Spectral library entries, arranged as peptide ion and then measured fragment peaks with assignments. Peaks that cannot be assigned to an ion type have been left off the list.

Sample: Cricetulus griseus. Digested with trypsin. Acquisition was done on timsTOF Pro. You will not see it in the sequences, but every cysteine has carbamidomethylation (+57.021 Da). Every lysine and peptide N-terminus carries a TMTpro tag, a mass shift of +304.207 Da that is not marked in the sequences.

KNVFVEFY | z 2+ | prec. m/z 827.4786
[120.082,21] Imm-F
[136.076,5] Imm-Y
[329.150,2] y2+
[922.625,1] a3+
[950.641,8] b3+
[1097.693,21] b4+
[1168.774,1] a5+
[1196.743,31] b5+
[1297.806,5] a6+
[1325.814,49] b6+
[1444.878,5] a7+
[1472.876,21] b7+
[1653.950,100] precursor+
Confidence: 0.90

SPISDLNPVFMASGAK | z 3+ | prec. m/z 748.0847
[120.081,42] Imm-F
[305.215,4] whole tag
[311.172,12] internal NPV
[392.247,14] b1+
[430.192,3] internal SDLN
[451.320,19] y1+
[489.306,3] b2+
[522.354,9] y2+
[574.387,5] a3+
[579.375,38] y3+
[602.382,32] b3+
[606.339,6] y9++
[648.410,3] y4-H2O+
[666.408,55] y4+
[671.400,4] b4-H2O+
[689.413,13] b4+
[719.437,3] y5-H2O+
[737.446,37] y5+
[786.437,6] b5-H2O+
[804.440,100] b5+
[850.488,7] y6-H2O+
[868.484,31] y6+
[917.524,45] b6+
[1014.546,4] b7-NH3+
[1015.559,28] y7+
[1031.570,91] b7+
[1227.697,5] b9+
Confidence: 0.99

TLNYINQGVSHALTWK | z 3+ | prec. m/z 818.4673
[110.072,13] Imm-H
[136.076,20] Imm-Y
[159.092,5] Imm-W
[305.215,3] whole tag
[406.259,2] b1+
[451.320,7] y1+
[521.310,2] y6-H2O++
[633.383,4] b3+
[637.395,6] y2+
[738.447,10] y3+
[757.405,4] b11-H2O++
[796.444,7] b4+
[851.528,9] y4+
[858.478,6] b13++
[908.993,3] b14++
[909.519,11] b5+
[922.570,11] y5+
[1146.660,2] y7+
[1151.632,4] b7+
[1208.656,6] b8+
[1307.727,2] b9+
[1531.820,8] b11+
[1602.853,13] b12+
[1799.985,7] b14-NH3+
[2453.374,100] precursor+
Confidence: 0.99